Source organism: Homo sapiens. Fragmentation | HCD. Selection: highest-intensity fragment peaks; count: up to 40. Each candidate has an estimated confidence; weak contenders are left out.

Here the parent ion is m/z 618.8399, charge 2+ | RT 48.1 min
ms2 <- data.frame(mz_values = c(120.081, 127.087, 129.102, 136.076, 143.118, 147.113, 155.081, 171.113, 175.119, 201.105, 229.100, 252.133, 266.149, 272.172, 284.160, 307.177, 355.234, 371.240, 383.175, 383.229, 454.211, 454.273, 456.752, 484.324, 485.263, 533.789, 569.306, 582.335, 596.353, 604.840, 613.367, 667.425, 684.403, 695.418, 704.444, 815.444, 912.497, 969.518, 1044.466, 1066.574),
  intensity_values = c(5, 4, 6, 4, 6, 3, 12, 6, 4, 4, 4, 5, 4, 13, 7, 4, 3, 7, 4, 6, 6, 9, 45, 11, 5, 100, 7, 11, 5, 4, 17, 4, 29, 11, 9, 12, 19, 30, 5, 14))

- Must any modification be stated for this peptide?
  The answer is no.

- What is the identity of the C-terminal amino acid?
  R, arginine.

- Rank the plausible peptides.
  VAPGPMAELVPR, probability 0.99

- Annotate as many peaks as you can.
  127.087 is int(PG-CO); 143.118 is a2; 155.081 is int(PG); 171.113 is b2; 175.119 is y1; 201.105 is int(PM-CO); 229.100 is int(PM); 252.133 is int(PGP); 272.172 is y2; 307.177 is b4-H2O; 371.240 is y3; 383.175 is int(PGPM); 454.211 is int(PGPMA); 456.752 is y8++; 484.324 is y4; 485.263 is y9++; 533.789 is y10++; 569.306 is y11++; 613.367 is y5; 684.403 is y6; 815.444 is y7; 912.497 is y8; 969.518 is y9; 1066.574 is y10

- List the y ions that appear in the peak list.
  y1, y2, y3, y4, y5, y6, y7, y8, y9, y10 and y11.